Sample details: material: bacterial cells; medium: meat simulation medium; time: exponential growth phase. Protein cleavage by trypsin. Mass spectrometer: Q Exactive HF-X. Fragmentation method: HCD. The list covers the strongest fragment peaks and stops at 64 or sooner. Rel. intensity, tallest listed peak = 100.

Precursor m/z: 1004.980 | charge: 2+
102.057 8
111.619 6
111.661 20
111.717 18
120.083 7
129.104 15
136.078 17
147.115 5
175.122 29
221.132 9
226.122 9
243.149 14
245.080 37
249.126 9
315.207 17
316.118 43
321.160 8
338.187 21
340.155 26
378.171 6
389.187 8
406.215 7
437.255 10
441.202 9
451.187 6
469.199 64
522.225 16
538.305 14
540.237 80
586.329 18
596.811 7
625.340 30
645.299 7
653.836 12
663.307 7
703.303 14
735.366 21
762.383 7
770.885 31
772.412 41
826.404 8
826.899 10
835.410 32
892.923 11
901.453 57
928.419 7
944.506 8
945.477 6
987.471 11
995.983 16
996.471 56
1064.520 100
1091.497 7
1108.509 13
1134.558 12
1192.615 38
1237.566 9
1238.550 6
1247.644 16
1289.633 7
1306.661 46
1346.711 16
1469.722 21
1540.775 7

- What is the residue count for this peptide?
  Its length is 16 residues.

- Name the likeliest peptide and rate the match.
  [Gln->pyro-Glu]-QIDEAYNKYEFSTVYR (99%)

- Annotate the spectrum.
  1064.520  y8
540.237  b5
469.199  b4
901.453  y7
996.471  p-NH3(2+)
1306.661  y10
316.118  int(DEA)
772.412  y6
1192.615  y9
245.080  int(DE)
835.410  y13(2+)
770.885  y12(2+)
625.340  y5
175.122  y1
340.155  b3
1469.722  y11
735.366  y11(2+)
338.187  y2
136.078  Imm-Y
995.983  p-H2O(2+)
522.225  b5-H2O
243.149  int(NK)
703.303  b6
538.305  y4
1108.509  b9
653.836  y10(2+)
892.923  y14(2+)
826.899  y13-NH3(2+)
437.255  y3
441.202  a4
321.160  y2-NH3
102.057  Imm-E
826.404  y13-H2O(2+)
928.419  b8-NH3
596.811  y9(2+)
1540.775  y12
406.215  int(YNK)
120.083  Imm-F
1289.633  y10-NH3
451.187  b4-H2O

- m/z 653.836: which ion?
  m/z 653.836 = y10(2+); the last 10 residues (NKYEFSTVYR), charge 2+.